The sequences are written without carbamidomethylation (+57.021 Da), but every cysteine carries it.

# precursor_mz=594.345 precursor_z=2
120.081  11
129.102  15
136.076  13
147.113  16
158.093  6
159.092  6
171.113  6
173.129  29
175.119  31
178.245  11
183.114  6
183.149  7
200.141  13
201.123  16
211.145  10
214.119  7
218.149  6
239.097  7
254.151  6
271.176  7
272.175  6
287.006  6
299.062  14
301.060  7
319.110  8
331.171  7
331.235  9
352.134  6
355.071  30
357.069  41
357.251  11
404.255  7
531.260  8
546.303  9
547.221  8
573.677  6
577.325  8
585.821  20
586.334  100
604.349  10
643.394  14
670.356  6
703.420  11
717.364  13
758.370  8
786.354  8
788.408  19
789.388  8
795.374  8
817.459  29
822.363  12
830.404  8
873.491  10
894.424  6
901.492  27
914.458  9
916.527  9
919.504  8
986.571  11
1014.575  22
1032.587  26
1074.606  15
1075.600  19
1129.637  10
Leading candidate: IGTVNVCIIAK
Reliability: secure
Elemental formula: C52H94N14O15S | Matched intensity: 19% | Cleavages seen: 9 of 10 | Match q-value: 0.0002 | Source protein: Translation initiation factor eIF2B subunit alpha (ZK1098.4, P34604) | Residues: 214-224 | Taxon: Caenorhabditis elegans | Observed mass: 1186.675 Da
Annotated peaks:
120.081  11 [?]
129.102  15 [y1-H2O]
136.076  13 [?]
147.113  16 [y1]
158.093  6 [?]
159.092  6 [?]
171.113  6 [b2]
173.129  29 [?]
175.119  31 [?]
178.245  11 [?]
183.114  6 [?]
183.149  7 [?]
200.141  13 [y2-H2O]
201.123  16 [y2-NH3]
211.145  10 [?]
214.119  7 [?]
218.149  6 [y2]
239.097  7 [?]
254.151  6 [b3-H2O]
271.176  7 [?]
272.175  6 [?]
287.006  6 [?]
299.062  14 [?]
301.060  7 [?]
319.110  8 [?]
331.171  7 [?]
331.235  9 [y3]
352.134  6 [?]
355.071  30 [?]
357.069  41 [?]
357.251  11 [?]
404.255  7 [?]
531.260  8 [?]
546.303  9 [?]
547.221  8 [?]
573.677  6 [?]
577.325  8 [?]
585.821  20 [?]
586.334  100 [?]
604.349  10 [y5]
643.394  14 [?]
670.356  6 [?]
703.420  11 [y6]
717.364  13 [?]
758.370  8 [?]
786.354  8 [?]
788.408  19 [?]
789.388  8 [?]
795.374  8 [?]
817.459  29 [y7]
822.363  12 [?]
830.404  8 [?]
873.491  10 [?]
894.424  6 [?]
901.492  27 [?]
914.458  9 [?]
916.527  9 [y8]
919.504  8 [?]
986.571  11 [?]
1014.575  22 [?]
1032.587  26 [?]
1074.606  15 [y10]
1075.600  19 [?]
1129.637  10 [?]

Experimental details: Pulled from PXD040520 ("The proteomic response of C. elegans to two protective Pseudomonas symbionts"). The sample was obtained from Caenorhabditis elegans. Proteolysis: trypsin. Precursors were fragmented using HCD; instrument: Orbitrap Fusion Lumos.